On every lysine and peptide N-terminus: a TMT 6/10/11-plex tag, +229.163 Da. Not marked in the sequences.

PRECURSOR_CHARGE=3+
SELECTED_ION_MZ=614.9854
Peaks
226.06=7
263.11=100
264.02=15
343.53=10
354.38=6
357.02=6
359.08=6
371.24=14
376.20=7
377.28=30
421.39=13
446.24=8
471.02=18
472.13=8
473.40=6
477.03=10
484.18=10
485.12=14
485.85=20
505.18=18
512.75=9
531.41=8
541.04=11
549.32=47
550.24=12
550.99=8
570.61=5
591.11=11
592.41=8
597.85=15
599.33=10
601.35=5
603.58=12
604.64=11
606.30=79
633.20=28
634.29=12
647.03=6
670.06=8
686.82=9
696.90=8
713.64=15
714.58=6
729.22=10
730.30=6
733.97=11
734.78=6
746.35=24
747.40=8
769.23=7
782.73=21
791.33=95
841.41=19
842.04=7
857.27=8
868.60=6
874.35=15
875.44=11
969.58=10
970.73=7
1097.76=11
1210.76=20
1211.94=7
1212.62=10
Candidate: IQQNQQQIQQNPM(ox)
P(correct): 99%
Modifications: oxidation on M13; Chemical formula: C73[13C]4H128N23[15N]O26S; Calculated mass: 1841.9257 Da; Precursor error: +4.7 ppm; Intensity explained: 60%; Cleavages seen: 8 of 12; Measured neutral mass: 1841.934 Da; Residues the ladder does not order: I1-Q3, N4-Q5, P12-M13
Ions assigned: y2+ (263.11) | b11++ (791.33) | b8++ (606.30) | b7++ (549.32) | y3+ (377.28) | y5+ (633.20) | y6+ (746.35) | b8+ (1210.76) | b5+ (841.41) | y4+ (505.18) | y7+ (874.35) | b6++ (485.12) | b5++ (421.39) | y5+ 13C (634.29) | b10++ (733.97) | b7+ (1097.76) | b6+ (969.58) | b3+ (599.33) | b9++ (670.06) | y6+ 13C (747.40) | b6+ 13C (970.73) | b8+ 13C (1211.94) | y3-H2O+ (359.08)

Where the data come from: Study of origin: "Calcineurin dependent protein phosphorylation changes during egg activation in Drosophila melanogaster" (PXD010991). The material is from Drosophila melanogaster. The study examines how the calcium-activated phosphatase calcineurin regulates protein phosphorylation and abundance during egg stimulation in Drosophila. Mature oocytes and activated unfertilized eggs from control females and from females with germline calcineurin perturbation (CanB2 knockdown or constitutively active CnA) were compared by TMT10plex-labelled global proteomics and TiO2-enriched phosphoproteomics. Sample conditions: material: mature oocytes and activated unfertilized eggs (mixed in TMT set); extract: global proteome (high-pH reversed-phase fractions combined); mixed conditions: control and calcineurin-perturbed germline, oocyte and activated egg. Proteolysis: trypsin. The mass spectrometer used for acquisition was Orbitrap Fusion. Fragment tolerance: 0.5 m/z.